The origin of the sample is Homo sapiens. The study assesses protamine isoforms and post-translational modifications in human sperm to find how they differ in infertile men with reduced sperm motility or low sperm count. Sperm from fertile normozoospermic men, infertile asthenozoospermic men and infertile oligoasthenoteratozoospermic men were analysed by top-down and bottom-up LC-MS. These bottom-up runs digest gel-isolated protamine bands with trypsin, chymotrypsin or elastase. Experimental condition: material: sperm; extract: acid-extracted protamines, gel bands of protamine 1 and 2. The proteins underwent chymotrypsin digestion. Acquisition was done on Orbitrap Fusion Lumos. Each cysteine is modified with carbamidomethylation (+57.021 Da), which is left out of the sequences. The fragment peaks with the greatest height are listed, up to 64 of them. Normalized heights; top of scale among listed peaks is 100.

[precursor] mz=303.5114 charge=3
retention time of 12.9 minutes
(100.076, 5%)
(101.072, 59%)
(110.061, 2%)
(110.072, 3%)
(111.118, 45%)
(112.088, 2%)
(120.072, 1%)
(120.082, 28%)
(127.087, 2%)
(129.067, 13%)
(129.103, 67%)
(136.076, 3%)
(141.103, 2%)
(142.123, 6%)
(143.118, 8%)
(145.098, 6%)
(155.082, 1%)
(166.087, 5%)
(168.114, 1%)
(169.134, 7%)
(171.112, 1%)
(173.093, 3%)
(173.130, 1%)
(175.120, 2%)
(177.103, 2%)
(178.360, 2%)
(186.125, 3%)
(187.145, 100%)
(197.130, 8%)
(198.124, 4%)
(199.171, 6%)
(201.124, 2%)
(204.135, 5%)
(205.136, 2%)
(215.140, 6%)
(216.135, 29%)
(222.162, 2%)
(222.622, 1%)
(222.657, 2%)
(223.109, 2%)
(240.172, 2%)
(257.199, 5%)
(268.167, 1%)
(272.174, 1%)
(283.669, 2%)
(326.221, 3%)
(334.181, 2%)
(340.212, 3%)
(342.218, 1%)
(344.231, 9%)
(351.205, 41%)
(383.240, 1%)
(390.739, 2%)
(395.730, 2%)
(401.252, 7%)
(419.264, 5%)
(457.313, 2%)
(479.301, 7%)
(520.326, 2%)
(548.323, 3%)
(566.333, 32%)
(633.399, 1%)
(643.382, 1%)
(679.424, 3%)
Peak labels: {"166.09": "y1", "223.11": "y2", "351.21": "y3", "479.30": "y4", "566.33": "y5", "283.67": "y5^2", "679.42": "y6", "340.21": "y6^2", "390.74": "y7^2", "129.07": "b2", "334.18": "y3-NH3", "548.32": "y5-H2O", "101.07": "a2", "326.22": "SKK-H2O internal", "344.23": "SKK internal", "401.25": "SKKG internal", "457.31": "ISKK internal", "120.08": "imm(F)"}
First choice: GATISKKGF, 0.99
Error: -0.4 ppm | Share of listed intensity explained: 38% | Cleavages seen: 7 of 8 | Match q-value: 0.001 | From protein: Histone H2B type 1-A (H2BC1, Q96A08) | Location: 8-16 | Organism: Homo sapiens | Neutral mass: 907.512 Da